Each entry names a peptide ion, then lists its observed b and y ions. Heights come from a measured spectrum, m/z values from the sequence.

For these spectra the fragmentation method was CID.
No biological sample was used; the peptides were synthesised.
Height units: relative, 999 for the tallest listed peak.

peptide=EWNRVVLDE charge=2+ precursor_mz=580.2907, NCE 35
263.0874 810 y2
316.1292 34 b2
343.1745 17 b5^2
376.1714 947 y3
392.7086 34 b6^2
422.7298 34 y7^2
430.1721 52 b3
449.2507 138 b7^2
475.2399 258 y4
506.7642 586 b8^2
586.2732 69 b4
685.3416 293 b5
730.4094 103 y6
784.4100 999 b6
844.4523 155 y7
897.4941 879 b7
1012.5211 224 b8
1030.5316 17 y8

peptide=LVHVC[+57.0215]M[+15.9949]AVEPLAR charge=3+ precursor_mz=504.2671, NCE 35
175.1190 20 y1
228.6501 120 y4^2
246.1561 50 y2
293.1714 30 y5^2
342.7056 30 y6^2
359.2401 30 y3
378.6802 40 b6^2
414.1988 360 b7^2
451.7419 20 y8^2
456.2929 699 y4
463.7330 999 b8^2
528.2543 549 b9^2
531.7571 10 y9^2
576.7806 10 b10^2
585.3355 799 y5
609.3177 20 b5
649.8209 10 y11^2
684.4039 80 y6
755.4410 20 y7
756.3531 20 b6
827.3903 180 b7
926.4587 80 b8
1055.5012 60 b9

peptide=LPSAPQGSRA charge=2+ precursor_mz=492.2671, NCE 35
211.1441 80 b2
298.1761 50 b3
308.1641 280 y6^2
333.1881 20 y3
343.6826 40 y7^2
369.2133 170 b4
387.1987 20 y8^2
390.2096 90 y4
435.7250 999 y9^2
447.7432 130 b9^2
466.2660 50 b5
518.2681 60 y5
594.3246 30 b6
615.3209 839 y6
651.3461 20 b7
686.3580 140 y7
773.3900 340 y8
870.4428 50 y9

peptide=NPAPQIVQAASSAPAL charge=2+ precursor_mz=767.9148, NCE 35
300.1918 420 y3
371.2289 70 y4
458.2609 30 y5
508.2514 10 b5
545.2930 90 y6
616.3301 50 y7
621.3355 40 b6
687.3672 80 y8
720.4039 100 b7
815.4258 90 y9
848.4625 80 b8
914.4942 40 y10
919.4996 50 b9
990.5367 180 b10
1027.5782 20 y11
1077.5687 70 b11
1164.6007 120 b12
1235.6378 999 b13
1252.6896 20 y13

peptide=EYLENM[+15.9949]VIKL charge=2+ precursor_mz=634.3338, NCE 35
260.1969 999 y2
293.1132 65 b2
373.2809 163 y3
406.1973 33 b3
431.7388 22 y7^2
472.3493 98 y4
488.2808 195 y8^2
535.2399 43 b4
568.7864 282 b9^2
569.8124 43 y9^2
619.3848 65 y5
733.4277 348 y6
796.3182 43 b6
862.4703 293 y7
895.3866 87 b7
975.5543 228 y8
1008.4706 825 b8
1136.5657 33 b9

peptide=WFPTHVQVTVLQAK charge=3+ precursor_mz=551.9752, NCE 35
334.1550 80 b2
335.1608 10 b5^2
459.2926 30 y4
498.2585 20 b8^2
558.3610 20 y5
612.3589 10 y11^2
659.4086 40 y6
660.8853 999 y12^2
734.4196 100 y13^2
754.4064 20 b13^2
758.4771 20 y7